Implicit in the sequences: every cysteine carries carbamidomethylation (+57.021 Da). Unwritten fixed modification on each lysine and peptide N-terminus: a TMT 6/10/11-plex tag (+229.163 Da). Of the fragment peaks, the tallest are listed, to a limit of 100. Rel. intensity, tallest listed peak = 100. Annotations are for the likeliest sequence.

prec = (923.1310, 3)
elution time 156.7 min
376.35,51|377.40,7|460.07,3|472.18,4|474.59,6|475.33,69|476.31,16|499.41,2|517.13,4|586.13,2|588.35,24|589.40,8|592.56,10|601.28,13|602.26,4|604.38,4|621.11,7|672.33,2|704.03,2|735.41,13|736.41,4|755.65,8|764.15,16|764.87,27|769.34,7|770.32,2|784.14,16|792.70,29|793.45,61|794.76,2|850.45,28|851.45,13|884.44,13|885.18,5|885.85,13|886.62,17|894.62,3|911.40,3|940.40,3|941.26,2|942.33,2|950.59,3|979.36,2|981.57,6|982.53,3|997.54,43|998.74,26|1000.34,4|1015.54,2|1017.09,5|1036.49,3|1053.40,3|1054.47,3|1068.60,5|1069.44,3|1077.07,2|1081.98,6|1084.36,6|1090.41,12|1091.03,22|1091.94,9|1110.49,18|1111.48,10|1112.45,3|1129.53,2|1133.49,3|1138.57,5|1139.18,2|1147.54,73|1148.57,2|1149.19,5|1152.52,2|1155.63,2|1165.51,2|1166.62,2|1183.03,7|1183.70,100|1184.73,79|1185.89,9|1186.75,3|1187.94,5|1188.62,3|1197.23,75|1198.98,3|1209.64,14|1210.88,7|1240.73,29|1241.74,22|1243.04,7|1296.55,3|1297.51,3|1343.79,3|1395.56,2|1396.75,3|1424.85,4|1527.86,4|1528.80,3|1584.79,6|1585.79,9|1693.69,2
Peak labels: 376.35: y1, 475.33: y2, 588.35: y3, 735.41: y4, 981.57: y6, 1068.60: y7, 1343.79: y9, 1527.86: y11, 764.87: y11²⁺, 885.85: y13²⁺, 472.18: b2, 601.28: b3, 769.34: b5, 884.44: b6, 997.54: b7, 1240.73: b9, 1424.85: b11, 1017.09: b16²⁺, 1090.41: b17²⁺, 592.56: y8²⁺ or b8²⁺, 784.14: b12-H2O²⁺ or y12-H2O²⁺, 792.70: y12²⁺ or b12²⁺, 850.45: y5 or b13²⁺, 1183.70: y8 or b8, 377.40: y1 13C, 476.31: y2 13C, 589.40: y3 13C, 602.26: b3 13C, 736.41: y4 13C, 770.32: b5 13C, 982.53: y6 13C, 998.74: b7 13C, 1069.44: y7 13C, 1241.74: b9 13C, 1528.80: y11 13C
Interpretation: LEEPADLWGPSCDSMDFIVK (prob. 99%)
Modifications: only the fixed ones | Monoisotopic mass: 2766.3650 Da | Precursor error: +2.2 ppm | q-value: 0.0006 | Protein match: ornithine decarboxylase (PAPYR_3716, A0ABQ8UPN6) | Protein positions: 327-346 | Residues whose order the peaks leave open: L1-E2, P4-A5, W8-G9, P10-S11, C12-D13, M15-D16

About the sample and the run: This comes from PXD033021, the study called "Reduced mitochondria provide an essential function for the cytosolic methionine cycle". The sample was sourced from Paratrimastix pyriformis. Experimental condition: material: cells; tmt channels: differential centrifugation subcellular fractions (LOPIT). Proteolysis: trypsin. MS instrument: Orbitrap Fusion | fragmentation: CID. Fragment masses are of low resolution, good to about 0.5 m/z.